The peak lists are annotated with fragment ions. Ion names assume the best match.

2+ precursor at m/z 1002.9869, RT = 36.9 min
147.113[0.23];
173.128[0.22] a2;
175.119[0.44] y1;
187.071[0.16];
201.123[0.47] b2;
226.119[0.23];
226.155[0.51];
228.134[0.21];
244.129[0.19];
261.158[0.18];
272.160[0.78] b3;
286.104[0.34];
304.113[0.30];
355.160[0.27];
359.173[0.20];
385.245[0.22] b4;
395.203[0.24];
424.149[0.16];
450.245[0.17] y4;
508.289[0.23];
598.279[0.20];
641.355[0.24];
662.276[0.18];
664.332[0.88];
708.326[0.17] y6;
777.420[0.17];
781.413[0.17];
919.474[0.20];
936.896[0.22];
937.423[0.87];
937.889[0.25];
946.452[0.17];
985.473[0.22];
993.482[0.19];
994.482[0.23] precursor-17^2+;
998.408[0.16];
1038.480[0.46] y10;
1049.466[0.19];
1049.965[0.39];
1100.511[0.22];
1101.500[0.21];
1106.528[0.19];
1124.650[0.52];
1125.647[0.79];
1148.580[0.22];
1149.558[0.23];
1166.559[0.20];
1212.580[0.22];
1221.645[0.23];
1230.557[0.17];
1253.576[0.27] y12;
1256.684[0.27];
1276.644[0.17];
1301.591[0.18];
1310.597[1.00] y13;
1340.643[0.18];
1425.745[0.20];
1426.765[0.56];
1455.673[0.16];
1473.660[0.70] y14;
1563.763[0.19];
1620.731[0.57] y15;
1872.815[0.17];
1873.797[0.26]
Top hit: SLAIFYGSQTGTAEEFAGR
Est. probability: 99%
Lower-ranked matches: none
PTMs: none | Molecular formula: C89H133N23O30 | Calculated monoisotopic mass: 2003.9589 Da | Intensity explained: 29% | Backbone bonds with an ion: 10 of 18

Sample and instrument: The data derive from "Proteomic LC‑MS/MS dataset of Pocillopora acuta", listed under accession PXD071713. organism=Pocillopora acuta. Recorded for this sample: material: whole larvae (pool of 10); time: stage 4 settler. For digestion, trypsin was used. MS instrument: Q Exactive HF | fragmentation: HCD.